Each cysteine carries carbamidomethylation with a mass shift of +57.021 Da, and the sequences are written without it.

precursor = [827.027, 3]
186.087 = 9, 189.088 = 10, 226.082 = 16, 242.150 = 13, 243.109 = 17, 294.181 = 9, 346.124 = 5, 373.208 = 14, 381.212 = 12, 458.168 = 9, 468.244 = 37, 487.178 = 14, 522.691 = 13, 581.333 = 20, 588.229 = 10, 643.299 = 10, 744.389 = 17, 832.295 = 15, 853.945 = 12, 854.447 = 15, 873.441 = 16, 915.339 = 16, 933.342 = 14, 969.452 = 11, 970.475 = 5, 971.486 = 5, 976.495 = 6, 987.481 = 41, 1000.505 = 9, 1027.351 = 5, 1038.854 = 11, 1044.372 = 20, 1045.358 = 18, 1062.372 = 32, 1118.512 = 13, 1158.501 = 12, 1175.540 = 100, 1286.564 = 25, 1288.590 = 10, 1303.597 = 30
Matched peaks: 294.181 [y2], 381.212 [y3], 468.244 [y4], 581.333 [y5], 744.389 [y6], 873.441 [y7], 987.481 [y8], 1118.512 [y9], 1175.540 [y10], 1303.597 [y11], 243.109 [b2], 487.178 [b4], 588.229 [b5], 832.295 [b7], 933.342 [b8], 1062.372 [b9], 969.452 [y8-H2O], 1158.501 [y10-NH3], 1286.564 [y11-NH3], 643.299 [y11-H2O 2+], 226.082 [b2-NH3], 915.339 [b8-H2O], 1044.372 [b9-H2O], 1045.358 [b9-NH3], 186.087 [internal-QG], 242.150 [internal-LQ], 346.124 [internal-DET]
First choice: NQDETEDTELQGMNEYLSSFK isolated at M+1
Confidence: 0.90
PTMs: none | Monoisotopic mass: 2477.0540 Da | Explained intensity: 82% | Bonds covered: 16 of 20 | Species: Homo sapiens | Observed mass: 2478.059 Da (M+1 peak)

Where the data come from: Taxon: Homo sapiens. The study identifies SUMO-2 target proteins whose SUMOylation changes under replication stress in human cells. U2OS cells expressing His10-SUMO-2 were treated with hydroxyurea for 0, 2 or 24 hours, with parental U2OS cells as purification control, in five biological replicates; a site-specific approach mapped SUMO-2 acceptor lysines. Sample conditions: strain: U2OS; treatment: hydroxyurea; time: 2 h; extract: His10-SUMO-2 conjugate purification (denaturing). enzyme=trypsin. Fragmented using HCD.